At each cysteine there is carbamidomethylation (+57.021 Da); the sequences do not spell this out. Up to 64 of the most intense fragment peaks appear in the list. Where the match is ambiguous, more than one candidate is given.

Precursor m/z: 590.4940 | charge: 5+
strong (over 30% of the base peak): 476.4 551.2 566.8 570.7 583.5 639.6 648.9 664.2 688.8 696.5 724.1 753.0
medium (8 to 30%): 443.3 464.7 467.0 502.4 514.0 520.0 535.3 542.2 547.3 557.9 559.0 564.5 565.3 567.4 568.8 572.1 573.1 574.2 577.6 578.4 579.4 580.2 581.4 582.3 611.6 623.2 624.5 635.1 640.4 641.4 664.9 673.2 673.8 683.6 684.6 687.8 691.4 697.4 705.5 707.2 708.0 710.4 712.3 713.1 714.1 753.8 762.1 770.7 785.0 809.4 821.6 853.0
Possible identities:
1. HIDLSGHNEIQTVILDSFSSHNEEVK (prob. 0.90)
Formula: C127H198N36O45 | Intensity explained: 12% | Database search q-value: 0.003 | Precursor neutral mass: 2947.434 Da | Residues whose order the peaks leave open: H1-V13, L15-K26
Matched peaks: {"696.5": "y(12)(2+)", "753.0": "y(13)(2+)"}

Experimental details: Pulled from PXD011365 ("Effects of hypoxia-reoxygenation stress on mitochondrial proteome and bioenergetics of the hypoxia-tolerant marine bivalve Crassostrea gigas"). The sample was taken from Magallana gigas. Recorded for this sample: material: gill mitochondria; extract: phosphoprotein-enriched mitochondrial proteins. Enzymatic digestion was performed using trypsin. MS2 resolution: low (0.5 m/z tolerance).